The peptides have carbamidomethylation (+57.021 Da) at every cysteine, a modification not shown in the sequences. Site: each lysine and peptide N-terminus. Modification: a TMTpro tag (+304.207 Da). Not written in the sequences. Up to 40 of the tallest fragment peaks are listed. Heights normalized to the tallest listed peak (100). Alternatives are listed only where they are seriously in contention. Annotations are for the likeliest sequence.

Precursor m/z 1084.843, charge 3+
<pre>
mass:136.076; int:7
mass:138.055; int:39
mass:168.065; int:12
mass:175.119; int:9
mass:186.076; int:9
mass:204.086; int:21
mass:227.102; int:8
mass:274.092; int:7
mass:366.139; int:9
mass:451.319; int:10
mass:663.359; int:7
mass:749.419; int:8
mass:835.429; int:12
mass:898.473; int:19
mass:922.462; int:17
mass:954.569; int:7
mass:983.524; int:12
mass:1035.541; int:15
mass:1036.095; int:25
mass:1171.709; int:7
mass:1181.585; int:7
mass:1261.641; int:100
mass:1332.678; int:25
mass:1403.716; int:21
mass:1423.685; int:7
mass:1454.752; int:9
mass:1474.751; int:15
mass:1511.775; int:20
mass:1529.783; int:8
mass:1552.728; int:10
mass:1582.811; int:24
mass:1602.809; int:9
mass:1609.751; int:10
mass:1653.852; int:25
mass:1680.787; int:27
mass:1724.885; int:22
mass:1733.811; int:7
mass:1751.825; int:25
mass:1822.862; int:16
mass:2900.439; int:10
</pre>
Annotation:
ion	m/z
y1+	175.119
PE internal	227.102
y7+	835.429
y8+	922.462
b5+	983.524
y9+	1035.541
b7-H3PO4+	1181.585
y11+	1261.641
y12+	1332.678
y13+	1403.716
b10-H3PO4+	1423.685
y14+	1474.751
b11-H3PO4+	1552.728
y16+	1602.809
b12-H3PO4+	1609.751
b13-H3PO4+	1680.787
b14-H3PO4+	1751.825
b15-H3PO4+	1822.862
Possible identities: {"RLS[+79.9663]LES[+79.9663]EGANEGAAAAPELSALEEAFR": 0.99}
Modifications: phosphorylation on S3 and phosphorylation on S6
Chemical formula: C126[13C]7H217N35[15N]2O53P2
Calculated monoisotopic mass: 3251.5073 Da
Share of listed intensity explained: 53%
Bond coverage: 10 of 26
Observed mass: 3251.507 Da
Order taken from the database: R1-E5, S6-E11, G12-A13, P17-E18, A21-F26

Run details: Derived from Rattus norvegicus. Sample conditions: material: hippocampus; time: aged (70 weeks old at start); extract: phosphopeptide enrichment; tmt mix: ethanol gavage and water gavage rats; fraction: 11. Proteolytic enzyme: trypsin. Spectra were acquired on Q Exactive HF.